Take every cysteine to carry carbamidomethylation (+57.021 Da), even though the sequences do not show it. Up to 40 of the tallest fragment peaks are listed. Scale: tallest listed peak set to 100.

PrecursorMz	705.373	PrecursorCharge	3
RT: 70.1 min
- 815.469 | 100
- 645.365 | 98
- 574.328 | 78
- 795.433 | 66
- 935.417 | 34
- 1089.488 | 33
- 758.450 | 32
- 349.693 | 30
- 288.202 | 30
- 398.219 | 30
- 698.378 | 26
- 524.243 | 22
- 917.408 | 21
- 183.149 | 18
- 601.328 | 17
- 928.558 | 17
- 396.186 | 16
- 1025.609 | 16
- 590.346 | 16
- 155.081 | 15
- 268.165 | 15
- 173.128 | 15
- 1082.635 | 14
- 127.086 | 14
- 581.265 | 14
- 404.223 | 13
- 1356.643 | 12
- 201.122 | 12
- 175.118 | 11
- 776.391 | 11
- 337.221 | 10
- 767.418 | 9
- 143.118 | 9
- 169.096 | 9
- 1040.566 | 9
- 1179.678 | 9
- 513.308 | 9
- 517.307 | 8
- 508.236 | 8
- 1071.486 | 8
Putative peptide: GPP[+15.9949]GAQGPP[+15.9949]GSPGPLGIAGLTGAR
Reliability: 0.65
Also possible: anything else (confidence 0.35)
Identified fragments: [(815.469, "y9"), (645.365, "y7"), (574.328, "y6"), (935.417, "b11"), (1089.488, "b13"), (758.450, "y8"), (524.243, "b6"), (917.408, "b11-H2O"), (928.558, "y10"), (396.186, "b5"), (1025.609, "y11"), (590.346, "y13 2+"), (155.081, "b2"), (268.165, "GPL internal"), (1082.635, "y12"), (127.086, "a2"), (581.265, "b7"), (404.223, "y4"), (1356.643, "b16"), (175.118, "y1"), (767.418, "y17 2+"), (1179.678, "y13"), (513.308, "y11 2+"), (517.307, "y5"), (1071.486, "b13-H2O")]

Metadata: Proteins were digested with trypsin. Mass spectrometer: LTQ Orbitrap Velos.